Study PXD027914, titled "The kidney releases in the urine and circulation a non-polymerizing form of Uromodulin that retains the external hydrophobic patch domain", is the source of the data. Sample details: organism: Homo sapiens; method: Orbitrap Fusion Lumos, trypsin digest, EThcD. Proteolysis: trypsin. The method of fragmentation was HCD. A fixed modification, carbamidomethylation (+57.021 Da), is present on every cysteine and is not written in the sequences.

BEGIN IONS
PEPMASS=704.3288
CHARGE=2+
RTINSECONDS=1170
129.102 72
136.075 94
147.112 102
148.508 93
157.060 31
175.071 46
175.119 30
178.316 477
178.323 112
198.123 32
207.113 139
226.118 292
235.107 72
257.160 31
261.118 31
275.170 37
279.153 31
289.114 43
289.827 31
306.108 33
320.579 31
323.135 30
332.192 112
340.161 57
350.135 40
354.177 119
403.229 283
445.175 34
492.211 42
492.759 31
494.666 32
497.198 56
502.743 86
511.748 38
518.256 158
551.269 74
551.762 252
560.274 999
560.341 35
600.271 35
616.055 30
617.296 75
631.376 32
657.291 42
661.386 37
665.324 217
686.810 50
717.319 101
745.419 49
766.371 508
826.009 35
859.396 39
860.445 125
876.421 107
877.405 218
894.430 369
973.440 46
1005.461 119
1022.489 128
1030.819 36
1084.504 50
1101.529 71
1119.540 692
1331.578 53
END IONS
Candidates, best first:
1) SSNPQQTFDAGQK [99%]
Formula: C58H90N18O23
Calculated mass: 1406.6426 Da
Mass error: +0.3 ppm
Cleavages seen: 11 of 12
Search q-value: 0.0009
Observed mass: 1406.643 Da
Cleavage: one end was not made by the enzyme
Stretches of unproven order: none
Peak annotations:
147.112  y1
275.170  y2
332.192  y3
403.229  y4
518.256  y5
665.324  y6
766.371  y7
894.430  y8
1022.489  y9
511.748  y9^2
1119.540  y10
560.274  y10^2
617.296  y11^2
175.071  b2
289.114  b3
129.102  y1-H2O
257.160  y2-H2O
876.421  y8-H2O
877.405  y8-NH3
1005.461  y9-NH3
502.743  y9-H2O^2
1101.529  y10-H2O
551.269  y10-H2O^2
551.762  y10-NH3^2
157.060  b2-H2O
497.198  b5-NH3
261.118  a3
198.123  int. PQ-CO
226.118  int. PQ
340.161  int. NPQ
354.177  int. PQQ
492.211  int. QTFD
717.319  int. PQQTFD